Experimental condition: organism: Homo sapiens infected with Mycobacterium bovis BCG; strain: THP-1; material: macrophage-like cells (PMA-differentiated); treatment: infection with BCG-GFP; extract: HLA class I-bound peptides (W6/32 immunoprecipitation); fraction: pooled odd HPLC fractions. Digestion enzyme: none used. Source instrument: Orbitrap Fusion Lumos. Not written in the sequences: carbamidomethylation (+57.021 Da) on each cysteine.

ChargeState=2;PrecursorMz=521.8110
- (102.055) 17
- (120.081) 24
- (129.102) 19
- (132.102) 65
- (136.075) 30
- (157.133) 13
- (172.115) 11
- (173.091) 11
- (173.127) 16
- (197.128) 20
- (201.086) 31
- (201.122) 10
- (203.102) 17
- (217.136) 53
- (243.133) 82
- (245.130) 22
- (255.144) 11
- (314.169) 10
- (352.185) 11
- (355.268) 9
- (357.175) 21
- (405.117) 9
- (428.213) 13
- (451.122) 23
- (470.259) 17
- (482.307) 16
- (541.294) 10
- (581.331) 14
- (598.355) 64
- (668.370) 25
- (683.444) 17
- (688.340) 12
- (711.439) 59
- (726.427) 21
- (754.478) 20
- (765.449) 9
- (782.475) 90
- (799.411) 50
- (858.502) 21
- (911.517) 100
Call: KILNELAEL
Posterior probability: 99%
Next best: none
Mods: none
Formula: C47H83N11O15
Theoretical neutral mass: 1041.6070 Da
Precursor mass error: +0.4 ppm
Bonds covered: 5 of 8
Observed mass: 1041.607 Da
Residues the ladder does not order: K1-L3, N4-E5
Peak identities:
* 102.055 = imm E
* 132.102 = y1
* 173.091 = AE-CO internal
* 201.086 = AE internal
* 243.133 = y2-H2O
* 314.169 = y3-H2O
* 355.268 = b3
* 357.175 = LNE internal
* 428.213 = NELA internal
* 470.259 = ILNE internal
* 581.331 = b5-NH3
* 598.355 = b5
* 683.444 = a6
* 711.439 = b6
* 754.478 = a7
* 765.449 = b7-NH3
* 782.475 = b7
* 911.517 = b8